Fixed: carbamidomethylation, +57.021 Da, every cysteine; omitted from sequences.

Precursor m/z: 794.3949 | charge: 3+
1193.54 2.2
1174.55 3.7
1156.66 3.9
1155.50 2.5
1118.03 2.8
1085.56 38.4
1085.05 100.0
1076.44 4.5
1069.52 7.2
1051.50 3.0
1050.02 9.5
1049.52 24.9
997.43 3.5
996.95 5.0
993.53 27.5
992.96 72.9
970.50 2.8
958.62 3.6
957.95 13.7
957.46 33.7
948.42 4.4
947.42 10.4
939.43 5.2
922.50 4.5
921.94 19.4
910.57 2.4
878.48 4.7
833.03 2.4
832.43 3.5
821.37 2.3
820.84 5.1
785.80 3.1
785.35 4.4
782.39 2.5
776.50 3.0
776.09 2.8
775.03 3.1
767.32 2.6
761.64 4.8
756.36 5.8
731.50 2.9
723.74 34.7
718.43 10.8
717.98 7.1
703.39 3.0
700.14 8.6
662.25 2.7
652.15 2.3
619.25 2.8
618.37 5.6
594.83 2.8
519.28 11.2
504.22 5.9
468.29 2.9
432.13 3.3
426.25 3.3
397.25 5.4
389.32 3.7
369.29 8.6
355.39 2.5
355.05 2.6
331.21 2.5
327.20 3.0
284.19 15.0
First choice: VIAIAASDEHADKINDVDDIEK (prob. 0.99)
Modifications: none
Calculated mass: 2380.1758 Da
Mass error: -5.4 ppm
Intensity explained: 65%
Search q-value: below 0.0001
Species: Prymnesium parvum
Observed mass: 2380.163 Da
Fragment matches: b3 at 284.19, a4 at 369.29, y3 at 389.32, b4 at 397.25, b5 at 468.29, y4 at 504.22, y10++ at 594.83, y19+++ at 700.14, y6 at 718.43, y20+++ at 723.74, y13++ at 756.36, b15++ at 775.03, y14++ at 820.84, b16++ at 832.43, y15++ at 878.48, y16++ at 921.94, b18++ at 939.43, y8 at 947.42, y17++ at 957.46, y18++ at 992.96, b19++ at 996.95, y19++ at 1049.52, y20++ at 1085.05, b21++ at 1118.03, b12 at 1193.54

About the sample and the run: The sample originates from Prymnesium parvum. Conditions of this sample: strain: 12B1; material: lyophilized cell pellet; extract: tryptic peptides (urea/SDS lysate). Protein cleavage by trypsin. Instrument used: Orbitrap Fusion. Fragmentation used: CID. Low-resolution MS/MS; allow 0.5 m/z on fragment masses.